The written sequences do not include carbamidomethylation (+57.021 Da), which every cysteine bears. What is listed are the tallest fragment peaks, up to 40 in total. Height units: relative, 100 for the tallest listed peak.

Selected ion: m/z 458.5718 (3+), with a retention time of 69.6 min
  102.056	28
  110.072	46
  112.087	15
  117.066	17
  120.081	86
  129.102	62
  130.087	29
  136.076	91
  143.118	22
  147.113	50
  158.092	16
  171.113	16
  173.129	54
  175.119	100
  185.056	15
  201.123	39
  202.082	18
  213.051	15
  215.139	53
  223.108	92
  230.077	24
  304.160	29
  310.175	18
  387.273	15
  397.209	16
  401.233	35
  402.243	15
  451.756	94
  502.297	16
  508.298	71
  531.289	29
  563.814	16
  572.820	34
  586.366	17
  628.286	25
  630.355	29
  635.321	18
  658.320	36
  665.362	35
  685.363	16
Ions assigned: 175.119 is y1 +R; 401.233 is y6++; 451.756 is y7++ +T; 508.298 is y8++ +L; 572.820 is y9++ +E; 230.077 is b2 +ND; 158.092 is y1-NH3; 685.363 is y5-NH3; 563.814 is y9-H2O++; 213.051 is b2-NH3; 202.082 is a2; 102.056 is immonium E; 112.087 is immonium R-NH3
Proposed peptide: NDELTVEELRR
Chance of being right: 99%
Next best: n/a
PTMs: none | Precursor error: -0.8 ppm | Matched intensity: 33% | Bonds covered: 5 of 10 | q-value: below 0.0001 | Protein: anthranilate synthase (LOC100781618, K7MFE5) | Protein's organism: Glycine max | Measured neutral mass: 1372.694 Da | Residues the ladder does not order: N1-D2, V6-R10

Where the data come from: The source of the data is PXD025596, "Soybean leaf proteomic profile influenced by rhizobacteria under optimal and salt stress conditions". Organism: Glycine max. Sample details: material: leaf; setting: growth chamber, vermiculite; time: 28 days after planting. The digesting enzyme was trypsin. MS/MS acquired on Q Exactive HF.